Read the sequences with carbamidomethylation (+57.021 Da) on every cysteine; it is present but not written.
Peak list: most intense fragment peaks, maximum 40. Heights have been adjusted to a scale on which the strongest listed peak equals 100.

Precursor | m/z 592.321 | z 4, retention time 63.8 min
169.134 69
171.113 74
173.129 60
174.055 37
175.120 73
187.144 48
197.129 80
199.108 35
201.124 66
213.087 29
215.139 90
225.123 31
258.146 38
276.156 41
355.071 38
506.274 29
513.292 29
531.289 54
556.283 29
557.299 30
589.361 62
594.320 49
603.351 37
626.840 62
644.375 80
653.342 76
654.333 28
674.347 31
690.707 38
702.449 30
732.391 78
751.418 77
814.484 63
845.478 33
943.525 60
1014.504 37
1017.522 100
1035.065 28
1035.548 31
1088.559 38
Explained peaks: 171.113 is a2; 199.108 is b2; 258.146 is y2-H2O; 276.156 is y2; 589.361 is y5; 702.449 is y6; 751.418 is y12^2; 1035.065 is y17^2
Ranking:
1. TPVSITEHPKINEW(+31.99)LTLVEK (35%)
2. something else (65%)

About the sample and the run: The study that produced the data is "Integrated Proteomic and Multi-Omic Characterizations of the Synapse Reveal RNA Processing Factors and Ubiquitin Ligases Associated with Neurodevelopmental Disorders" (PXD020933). The study's record names Homo sapiens and Mus musculus. Sample details: strain: hiPSC-derived induced neurons; material: induced neurons; time: 3 weeks; extract: postsynaptic density fraction. Peptides were produced with trypsin as the protease. The peptide ions were fragmented by HCD; the mass spectrometer was Q Exactive.